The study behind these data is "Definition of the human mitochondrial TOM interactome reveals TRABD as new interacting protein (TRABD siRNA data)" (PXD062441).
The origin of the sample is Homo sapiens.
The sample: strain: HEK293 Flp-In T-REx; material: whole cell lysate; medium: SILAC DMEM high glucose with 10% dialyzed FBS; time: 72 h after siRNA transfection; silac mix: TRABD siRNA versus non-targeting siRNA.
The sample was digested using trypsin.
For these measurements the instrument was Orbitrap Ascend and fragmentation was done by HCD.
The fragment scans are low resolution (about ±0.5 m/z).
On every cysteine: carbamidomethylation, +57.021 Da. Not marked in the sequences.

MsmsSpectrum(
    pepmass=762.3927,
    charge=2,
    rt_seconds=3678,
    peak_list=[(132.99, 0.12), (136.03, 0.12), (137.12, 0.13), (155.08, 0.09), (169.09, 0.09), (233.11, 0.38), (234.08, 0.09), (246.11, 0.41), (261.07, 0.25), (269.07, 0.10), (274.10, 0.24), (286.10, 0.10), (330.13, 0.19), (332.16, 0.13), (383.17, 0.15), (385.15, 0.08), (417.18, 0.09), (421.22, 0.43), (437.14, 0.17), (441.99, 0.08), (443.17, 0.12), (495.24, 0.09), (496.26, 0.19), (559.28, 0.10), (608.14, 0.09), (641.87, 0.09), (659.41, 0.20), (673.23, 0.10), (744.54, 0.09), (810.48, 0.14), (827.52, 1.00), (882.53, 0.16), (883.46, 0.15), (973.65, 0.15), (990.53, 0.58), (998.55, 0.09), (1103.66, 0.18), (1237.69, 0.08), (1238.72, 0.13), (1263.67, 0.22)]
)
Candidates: {"FICIYPAYLNNK[Label:13C(6)15N(2)]": "99%"}
Modified residues: a heavy SILAC label on K12; Elemental formula: C66[13C]6H106N14[15N]2O18S; Theoretical neutral mass: 1522.7734 Da; Mass error: -1.7 ppm; Share of listed intensity explained: 57%; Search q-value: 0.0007; Source protein: Signal recognition particle 19 kDa protein (SRP19, P09132); Precursor neutral mass: 1522.771 Da; Order not shown by the fragments: F1-I2, P6-A7
Fragment annotation:
- Imm-Y, 136.03
- y1-H2O, 137.12
- y1, 155.08
- a2, 233.11
- b2, 261.07
- y2, 269.07
- y3, 383.17
- b3, 421.22
- y4, 496.26
- y5, 659.41
- y7-NH3, 810.48
- y7, 827.52
- y8, 990.53
- y9, 1103.66
- b10-H2O, 1237.69
- y10, 1263.67